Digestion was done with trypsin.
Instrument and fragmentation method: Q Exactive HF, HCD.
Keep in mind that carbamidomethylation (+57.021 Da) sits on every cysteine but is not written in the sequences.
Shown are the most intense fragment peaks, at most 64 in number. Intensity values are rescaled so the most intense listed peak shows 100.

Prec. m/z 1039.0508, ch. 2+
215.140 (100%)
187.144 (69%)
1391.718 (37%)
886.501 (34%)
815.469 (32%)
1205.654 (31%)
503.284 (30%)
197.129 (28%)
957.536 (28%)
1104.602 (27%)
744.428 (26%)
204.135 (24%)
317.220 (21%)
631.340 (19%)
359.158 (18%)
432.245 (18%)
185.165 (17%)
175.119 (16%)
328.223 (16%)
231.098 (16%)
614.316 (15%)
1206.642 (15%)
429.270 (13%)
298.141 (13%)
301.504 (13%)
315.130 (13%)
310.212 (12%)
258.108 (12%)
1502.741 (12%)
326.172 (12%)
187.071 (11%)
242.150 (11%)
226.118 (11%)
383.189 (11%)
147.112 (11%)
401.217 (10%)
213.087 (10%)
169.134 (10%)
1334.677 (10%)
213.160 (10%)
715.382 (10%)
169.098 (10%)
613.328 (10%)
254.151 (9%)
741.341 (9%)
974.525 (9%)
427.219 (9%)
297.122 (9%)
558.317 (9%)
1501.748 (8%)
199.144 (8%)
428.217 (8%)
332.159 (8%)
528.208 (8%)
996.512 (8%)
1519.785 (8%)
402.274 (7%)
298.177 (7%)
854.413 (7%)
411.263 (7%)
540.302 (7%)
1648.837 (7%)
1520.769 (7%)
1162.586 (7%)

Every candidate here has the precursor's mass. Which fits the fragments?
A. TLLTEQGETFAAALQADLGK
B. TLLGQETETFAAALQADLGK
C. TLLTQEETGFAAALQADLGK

A, i.e. TLLTEQGETFAAALQADLGK.

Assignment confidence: confident
What each peak is: 147.11 y(1)+, 187.07 internal GE, 187.14 a(2)+, 197.13 b(2)-H2O+, 204.14 y(2)+, 213.09 internal TE-H2O, 215.14 b(2)+, 231.10 internal TE, 242.15 internal LQ, 258.11 internal EQ, 297.12 internal EQG-H2O, 310.21 b(3)-H2O+, 315.13 internal EQG, 317.22 y(3)+, 328.22 b(3)+, 359.16 internal TEQ, 411.26 b(4)-H2O+, 428.22 internal LQAD, 429.27 b(4)+, 432.25 y(4)+, 503.28 y(5)+, 540.30 b(5)-H2O+, 558.32 b(5)+, 613.33 y(6)-H2O+, 614.32 y(6)-NH3+, 631.34 y(6)+, 744.43 y(7)+, 815.47 y(8)+, 854.41 b(8)-H2O+, 886.50 y(9)+, 957.54 y(10)+, 1104.60 y(11)+, 1205.65 y(12)+, 1334.68 y(13)+, 1391.72 y(14)+, 1501.75 y(15)-H2O+, 1502.74 y(15)-NH3+, 1519.79 y(15)+, 1648.84 y(16)+